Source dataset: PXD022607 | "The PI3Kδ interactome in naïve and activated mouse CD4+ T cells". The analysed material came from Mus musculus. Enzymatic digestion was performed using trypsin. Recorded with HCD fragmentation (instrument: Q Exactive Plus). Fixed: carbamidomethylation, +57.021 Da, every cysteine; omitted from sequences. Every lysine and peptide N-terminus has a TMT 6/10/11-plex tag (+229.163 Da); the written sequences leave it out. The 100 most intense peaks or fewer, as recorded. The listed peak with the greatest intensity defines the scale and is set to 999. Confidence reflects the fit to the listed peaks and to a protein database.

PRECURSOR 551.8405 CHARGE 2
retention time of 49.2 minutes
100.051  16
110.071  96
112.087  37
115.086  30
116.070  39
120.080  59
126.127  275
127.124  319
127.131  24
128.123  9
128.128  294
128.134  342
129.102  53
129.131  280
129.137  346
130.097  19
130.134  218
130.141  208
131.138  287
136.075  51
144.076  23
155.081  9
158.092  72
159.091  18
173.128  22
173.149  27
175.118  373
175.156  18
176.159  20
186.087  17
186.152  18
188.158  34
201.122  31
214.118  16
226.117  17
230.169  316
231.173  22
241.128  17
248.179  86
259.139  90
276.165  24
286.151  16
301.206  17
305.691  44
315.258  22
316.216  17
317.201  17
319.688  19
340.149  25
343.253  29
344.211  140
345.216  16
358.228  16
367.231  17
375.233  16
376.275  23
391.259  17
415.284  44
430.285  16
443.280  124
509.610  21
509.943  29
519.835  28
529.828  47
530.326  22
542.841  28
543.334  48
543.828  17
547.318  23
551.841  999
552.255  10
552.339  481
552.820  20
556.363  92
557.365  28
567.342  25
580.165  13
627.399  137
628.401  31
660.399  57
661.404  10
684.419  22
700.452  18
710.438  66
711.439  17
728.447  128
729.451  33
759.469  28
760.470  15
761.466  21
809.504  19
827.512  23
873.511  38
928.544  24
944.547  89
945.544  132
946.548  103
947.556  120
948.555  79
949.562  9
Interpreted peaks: y1 +R 175.118; y2 +T 276.165; y3 +V 375.233; y5 +AT 547.318; y6 +L 660.399; y7 +V 759.469; b1 +N 344.211; b2 +V 443.280; b3 +L 556.363; b4 +A 627.399; b5 +T 728.447; b6 +V 827.512; y1-NH3 158.092; y2-NH3 259.139; b5-H2O 710.438; b6-H2O 809.504; a1 316.216; a2 415.284; a5 700.452; p 2+ 551.841; int. TV-CO 173.128; int. TV 201.122; Imm-R-NH3 112.087; intact tag 230.169; reporter ion 126.127; reporter ion 127.124; reporter ion 127.131; reporter ion 128.123; reporter ion 128.128; reporter ion 128.134; reporter ion 129.131; reporter ion 129.137; reporter ion 130.134; reporter ion 130.141; reporter ion 131.138; intact tag 13C 231.173; b1 13C 345.216; p 2+ 13C 552.339; b3 13C 557.365; b4 13C 628.401; y6 13C 661.404; b5-H2O 13C 711.439; b5 13C 729.451; y7 13C 760.470
Putative peptide: NVLATVTR (99%)
Molecular formula: C45[13C]4H88N13[15N]O14; Monoisotopic mass: 1101.6709 Da; Mass error: -4.0 ppm; Observed mass: 1101.666 Da